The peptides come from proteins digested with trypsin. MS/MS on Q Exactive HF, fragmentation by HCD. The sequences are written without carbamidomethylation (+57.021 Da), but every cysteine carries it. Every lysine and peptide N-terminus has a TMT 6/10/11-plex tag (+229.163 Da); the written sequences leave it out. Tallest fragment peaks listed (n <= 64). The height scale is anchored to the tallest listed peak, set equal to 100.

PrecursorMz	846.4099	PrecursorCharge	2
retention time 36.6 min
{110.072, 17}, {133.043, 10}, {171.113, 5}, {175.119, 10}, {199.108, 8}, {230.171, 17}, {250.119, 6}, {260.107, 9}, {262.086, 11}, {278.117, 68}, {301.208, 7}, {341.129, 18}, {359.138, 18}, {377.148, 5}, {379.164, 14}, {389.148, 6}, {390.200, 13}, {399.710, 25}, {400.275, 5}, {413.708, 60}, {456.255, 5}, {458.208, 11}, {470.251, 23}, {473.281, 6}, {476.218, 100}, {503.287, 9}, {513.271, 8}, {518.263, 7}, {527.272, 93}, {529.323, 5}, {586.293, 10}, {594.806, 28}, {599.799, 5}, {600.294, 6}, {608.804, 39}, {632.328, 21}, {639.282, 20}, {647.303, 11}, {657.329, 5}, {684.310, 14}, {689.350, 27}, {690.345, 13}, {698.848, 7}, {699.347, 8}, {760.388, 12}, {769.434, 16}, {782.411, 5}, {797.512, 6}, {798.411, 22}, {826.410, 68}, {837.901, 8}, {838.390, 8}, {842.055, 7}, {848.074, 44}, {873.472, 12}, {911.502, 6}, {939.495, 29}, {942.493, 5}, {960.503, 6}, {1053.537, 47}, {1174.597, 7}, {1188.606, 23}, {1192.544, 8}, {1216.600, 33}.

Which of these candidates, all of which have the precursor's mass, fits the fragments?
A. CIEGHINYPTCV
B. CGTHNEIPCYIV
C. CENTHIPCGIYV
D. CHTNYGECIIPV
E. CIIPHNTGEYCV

A, i.e. CIEGHINYPTCV. b and y ions with a match: 16 for A, 1 for B, 1 for C, 1 for D and 3 for E.

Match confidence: very high
Peaks accounted for:
imm(H)	110.072
imm(C(cam))	133.043
int(PT-CO)	171.113
int(PT)	199.108
cleaved tag	230.171
y2-H2O	260.107
int(TC)	262.086
y2	278.117
int(PTC-H2O)	341.129
int(PTC)	359.138
y3	379.164
b1	390.200
y4-H2O	458.208
b6 2+	470.251
y4	476.218
b2	503.287
b7-H2O 2+	518.263
b7 2+	527.272
b8-H2O 2+	599.799
b8-NH3 2+	600.294
b8 2+	608.804
b3	632.328
y5	639.282
b9 2+	657.329
b4	689.350
b10-H2O 2+	698.848
b10-NH3 2+	699.347
a5	798.411
b5	826.410
precursor-NH3 2+	837.901
a6	911.502
b6	939.495
b7	1053.537
a8	1188.606
b8	1216.600